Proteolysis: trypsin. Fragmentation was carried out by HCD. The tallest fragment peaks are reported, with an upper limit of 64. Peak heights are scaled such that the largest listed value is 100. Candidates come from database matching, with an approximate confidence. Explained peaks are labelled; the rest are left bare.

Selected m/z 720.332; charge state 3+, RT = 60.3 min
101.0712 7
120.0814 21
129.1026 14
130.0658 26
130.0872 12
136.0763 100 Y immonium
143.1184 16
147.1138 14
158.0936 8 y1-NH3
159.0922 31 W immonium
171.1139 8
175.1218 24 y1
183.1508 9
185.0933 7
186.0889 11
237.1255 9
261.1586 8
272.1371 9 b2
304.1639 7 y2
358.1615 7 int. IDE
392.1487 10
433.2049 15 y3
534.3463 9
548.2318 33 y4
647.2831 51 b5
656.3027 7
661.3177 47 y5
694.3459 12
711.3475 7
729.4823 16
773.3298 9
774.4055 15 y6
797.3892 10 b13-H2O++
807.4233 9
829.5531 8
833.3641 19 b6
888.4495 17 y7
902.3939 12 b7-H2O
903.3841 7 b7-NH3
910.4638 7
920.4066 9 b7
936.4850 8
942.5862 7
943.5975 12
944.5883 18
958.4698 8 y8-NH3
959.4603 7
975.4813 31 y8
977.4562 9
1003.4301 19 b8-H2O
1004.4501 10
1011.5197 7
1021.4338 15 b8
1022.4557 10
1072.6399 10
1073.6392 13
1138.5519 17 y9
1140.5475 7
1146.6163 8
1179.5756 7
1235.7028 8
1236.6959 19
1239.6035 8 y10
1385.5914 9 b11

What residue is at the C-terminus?
Arginine (R)

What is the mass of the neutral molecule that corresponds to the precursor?
Multiplying (m/z − 1.00728) by 3 gives a neutral mass of 2157.974 Da.

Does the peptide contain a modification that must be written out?
No modification to report.

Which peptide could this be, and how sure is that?
RDPYDWSTYSNLIDEER
Certainty: secure, 99%

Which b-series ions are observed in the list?
b2, b5, b6, b7, b8 and b11.

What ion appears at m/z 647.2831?
m/z 647.2831 is labelled b5, which refers to the first 5 residues (RDPYD), charge 1+.

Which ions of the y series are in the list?
y1, y2, y3, y4, y5, y6, y7, y8, y9 and y10.

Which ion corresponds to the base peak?
m/z 136.0763 is labelled Y immonium, which refers to the immonium ion of tyrosine.